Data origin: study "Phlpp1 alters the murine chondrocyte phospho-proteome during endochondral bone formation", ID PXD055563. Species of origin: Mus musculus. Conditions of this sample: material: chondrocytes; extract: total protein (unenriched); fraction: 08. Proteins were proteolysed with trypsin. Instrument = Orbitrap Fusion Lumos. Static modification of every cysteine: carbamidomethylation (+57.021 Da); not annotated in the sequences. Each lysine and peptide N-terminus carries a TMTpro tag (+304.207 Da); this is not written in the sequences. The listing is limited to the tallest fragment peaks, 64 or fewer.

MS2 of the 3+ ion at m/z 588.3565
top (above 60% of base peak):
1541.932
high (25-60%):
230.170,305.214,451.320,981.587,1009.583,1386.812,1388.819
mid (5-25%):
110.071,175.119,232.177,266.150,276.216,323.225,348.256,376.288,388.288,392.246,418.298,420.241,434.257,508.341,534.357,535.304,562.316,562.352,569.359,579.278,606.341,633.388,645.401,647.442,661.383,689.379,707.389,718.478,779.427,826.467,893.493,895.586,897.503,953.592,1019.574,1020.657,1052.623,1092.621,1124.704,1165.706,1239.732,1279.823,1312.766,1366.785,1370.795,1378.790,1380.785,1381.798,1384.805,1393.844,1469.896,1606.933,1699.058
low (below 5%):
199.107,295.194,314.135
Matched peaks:
305.21 intact tag
392.25 a1
420.24 b1
451.32 y1
534.36 y2-CH4SO
647.44 y3-CH4SO
718.48 y4-CH4SO
953.59 a3
981.59 b3
1052.62 b4
1165.71 b5
1279.82 y6-CH4SO
Proposed sequence: DKEALM[+15.9949]K
How sure: almost certain, 98%
Mods: oxidation on M6; Molecular formula: C59[13C]21H138N12[15N]6O22S; Calculated mass: 1762.0480 Da; Backbone bonds with an ion: 5 of 6; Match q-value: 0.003; Protein match: Myb-binding protein 1A (Mybbp1a, Q7TPV4); Residues: 150-156; Observed mass: 1762.048 Da; Order taken from the database: K2-E3